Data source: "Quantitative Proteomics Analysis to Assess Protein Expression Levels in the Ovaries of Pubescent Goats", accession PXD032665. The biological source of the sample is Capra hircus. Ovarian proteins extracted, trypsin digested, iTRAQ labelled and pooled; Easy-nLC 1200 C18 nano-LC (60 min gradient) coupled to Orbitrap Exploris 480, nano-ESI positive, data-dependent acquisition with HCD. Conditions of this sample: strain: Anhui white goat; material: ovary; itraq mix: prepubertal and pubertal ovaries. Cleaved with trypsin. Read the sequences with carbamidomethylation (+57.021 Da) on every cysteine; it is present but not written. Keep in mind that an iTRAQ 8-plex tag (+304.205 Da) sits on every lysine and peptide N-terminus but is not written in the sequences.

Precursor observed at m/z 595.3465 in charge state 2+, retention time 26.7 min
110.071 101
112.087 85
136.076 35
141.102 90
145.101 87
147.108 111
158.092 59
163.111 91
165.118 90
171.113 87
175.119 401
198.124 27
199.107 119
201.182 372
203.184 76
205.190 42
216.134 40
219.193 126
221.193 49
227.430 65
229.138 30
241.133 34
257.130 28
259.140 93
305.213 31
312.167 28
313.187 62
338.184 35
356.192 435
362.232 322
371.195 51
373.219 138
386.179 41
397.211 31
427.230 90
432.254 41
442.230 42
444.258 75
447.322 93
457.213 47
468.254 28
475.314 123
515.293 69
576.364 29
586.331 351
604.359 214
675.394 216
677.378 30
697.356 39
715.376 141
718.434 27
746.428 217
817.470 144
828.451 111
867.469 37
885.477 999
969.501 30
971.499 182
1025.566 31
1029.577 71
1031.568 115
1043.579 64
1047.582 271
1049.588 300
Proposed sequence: GLEAAAPTR
Certainty: almost certain
PTMs: only the fixed ones
Formula: C44[13C]7H88N15[15N]O16
Theoretical neutral mass: 1188.6769 Da
Precursor mass error: +1.3 ppm
Explained intensity: 48%
Bonds covered: 7 of 8
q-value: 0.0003
Neutral mass: 1188.678 Da
Peak labels: 356.19 = y3-NH3, 175.12 = y1, 586.33 = y6, 362.23 = b1, 746.43 = b5, 675.39 = b4, 604.36 = b3, 817.47 = b6, 715.38 = y7, 373.22 = y3, 475.31 = b2, 199.11 = internal PT, 828.45 = y8, 259.14 = y2-NH3, 447.32 = a2, 427.23 = y4-NH3, 171.11 = internal PT-CO, 112.09 = Imm-R-NH3, 444.26 = y4, 515.29 = y5, 158.09 = y1-NH3, 697.36 = y7-H2O, 305.21 = cleaved tag, 576.36 = a3, 718.43 = a5